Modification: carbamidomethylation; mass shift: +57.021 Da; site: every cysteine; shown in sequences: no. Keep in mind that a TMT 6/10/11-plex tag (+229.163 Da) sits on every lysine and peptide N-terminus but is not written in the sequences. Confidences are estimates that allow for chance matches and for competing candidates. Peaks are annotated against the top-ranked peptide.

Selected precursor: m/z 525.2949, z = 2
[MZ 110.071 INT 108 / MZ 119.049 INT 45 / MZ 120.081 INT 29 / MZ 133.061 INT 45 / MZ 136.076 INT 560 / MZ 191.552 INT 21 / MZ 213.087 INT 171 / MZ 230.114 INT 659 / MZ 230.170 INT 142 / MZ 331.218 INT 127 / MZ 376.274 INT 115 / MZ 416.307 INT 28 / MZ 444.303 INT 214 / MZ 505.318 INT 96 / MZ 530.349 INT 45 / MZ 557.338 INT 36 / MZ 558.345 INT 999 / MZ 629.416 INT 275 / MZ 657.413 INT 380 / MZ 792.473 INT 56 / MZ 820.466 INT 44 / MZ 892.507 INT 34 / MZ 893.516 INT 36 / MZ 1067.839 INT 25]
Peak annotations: 133.061: y1 +N | 230.114: y2 +P | 331.218: b1 +T | 444.303: b2 +I | 558.345: b3 +N | 657.413: b4 +V | 213.087: y2-NH3 | 416.307: a2 | 530.349: a3 | 629.416: a4 | 136.076: immonium Y | 230.170: whole tag
Suggested sequence: TINVYPN (confidence 99%)
Elemental formula: C45[13C]4H77N10[15N]O14 | Monoisotopic mass: 1048.5756 Da | Mass error: -0.3 ppm | Intensity explained: 85% | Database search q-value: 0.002 | Protein: NADH dehydrogenase [ubiquinone] 1 beta subcomplex subunit 4 (NDUFB4, O95168) | Position in protein: 73-79

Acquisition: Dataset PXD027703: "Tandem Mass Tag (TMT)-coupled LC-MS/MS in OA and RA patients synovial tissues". The sample originates from Homo sapiens. Synovial tissue lysed in SDT buffer (SDS, Tris, DTT), trypsin digestion, TMT labelling, high pH reversed-phase fractionation into fractions, LC-MS/MS on Q Exactive. Conditions of this sample: run type: fraction series; material: synovial tissue; mixed groups: rheumatoid arthritis pools and osteoarthritis pools; extract: high pH reversed-phase peptide fraction. Proteins were digested with trypsin. Note that the data were acquired on Q Exactive with HCD fragmentation.